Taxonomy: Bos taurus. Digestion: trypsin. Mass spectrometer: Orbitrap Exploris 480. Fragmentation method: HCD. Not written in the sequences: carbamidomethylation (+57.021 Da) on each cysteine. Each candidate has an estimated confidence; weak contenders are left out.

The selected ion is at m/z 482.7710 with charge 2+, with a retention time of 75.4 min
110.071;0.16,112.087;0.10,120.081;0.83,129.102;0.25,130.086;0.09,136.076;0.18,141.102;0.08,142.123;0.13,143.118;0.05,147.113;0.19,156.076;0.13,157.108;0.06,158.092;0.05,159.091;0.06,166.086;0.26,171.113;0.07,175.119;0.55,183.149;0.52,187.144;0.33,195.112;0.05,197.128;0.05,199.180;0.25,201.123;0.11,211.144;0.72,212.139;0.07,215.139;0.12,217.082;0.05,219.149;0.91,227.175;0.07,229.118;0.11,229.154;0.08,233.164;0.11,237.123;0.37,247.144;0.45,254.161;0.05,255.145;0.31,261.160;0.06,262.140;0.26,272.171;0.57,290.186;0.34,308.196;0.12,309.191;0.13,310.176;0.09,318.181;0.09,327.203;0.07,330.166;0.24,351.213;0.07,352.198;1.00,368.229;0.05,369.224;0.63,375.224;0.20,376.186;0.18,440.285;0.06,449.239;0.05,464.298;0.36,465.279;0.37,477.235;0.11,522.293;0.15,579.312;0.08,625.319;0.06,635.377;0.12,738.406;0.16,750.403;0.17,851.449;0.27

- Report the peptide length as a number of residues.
  The peptide has 8 residues.

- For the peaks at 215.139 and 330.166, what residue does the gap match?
  For a gap of 115.027, the match is aspartate (D), with residue mass 115.027.

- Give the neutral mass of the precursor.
  Result 963.527 Da; calc: (m/z − 1.00728) × 2.

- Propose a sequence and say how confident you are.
  ITDLFIDK
How sure: high
Also possible: none

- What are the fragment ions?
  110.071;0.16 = unassigned,112.087;0.10 = unassigned,120.081;0.83 = imm(F),129.102;0.25 = y1-H2O,130.086;0.09 = y1-NH3,136.076;0.18 = unassigned,141.102;0.08 = unassigned,142.123;0.13 = unassigned,143.118;0.05 = unassigned,147.113;0.19 = y1,156.076;0.13 = unassigned,157.108;0.06 = unassigned,158.092;0.05 = unassigned,159.091;0.06 = unassigned,166.086;0.26 = unassigned,171.113;0.07 = unassigned,175.119;0.55 = unassigned,183.149;0.52 = unassigned,187.144;0.33 = a2,195.112;0.05 = unassigned,197.128;0.05 = b2-H2O,199.180;0.25 = unassigned,201.123;0.11 = unassigned,211.144;0.72 = unassigned,212.139;0.07 = unassigned,215.139;0.12 = b2,217.082;0.05 = unassigned,219.149;0.91 = unassigned,227.175;0.07 = unassigned,229.118;0.11 = unassigned,229.154;0.08 = unassigned,233.164;0.11 = unassigned,237.123;0.37 = unassigned,247.144;0.45 = unassigned,254.161;0.05 = unassigned,255.145;0.31 = unassigned,261.160;0.06 = unassigned,262.140;0.26 = y2,272.171;0.57 = unassigned,290.186;0.34 = unassigned,308.196;0.12 = unassigned,309.191;0.13 = unassigned,310.176;0.09 = unassigned,318.181;0.09 = unassigned,327.203;0.07 = unassigned,330.166;0.24 = b3,351.213;0.07 = unassigned,352.198;1.00 = unassigned,368.229;0.05 = unassigned,369.224;0.63 = unassigned,375.224;0.20 = y3,376.186;0.18 = int(DLF),440.285;0.06 = unassigned,449.239;0.05 = unassigned,464.298;0.36 = unassigned,465.279;0.37 = unassigned,477.235;0.11 = int(TDLF),522.293;0.15 = y4,579.312;0.08 = unassigned,625.319;0.06 = unassigned,635.377;0.12 = y5,738.406;0.16 = unassigned,750.403;0.17 = y6,851.449;0.27 = y7

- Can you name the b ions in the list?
  b2 and b3.

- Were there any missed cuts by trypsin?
  No.

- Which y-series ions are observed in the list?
  y1, y2, y3, y4, y5, y6 and y7.

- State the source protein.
  Bardet-Biedl syndrome 7 protein homolog (BBS7, F1MB52), residues 674 to 681.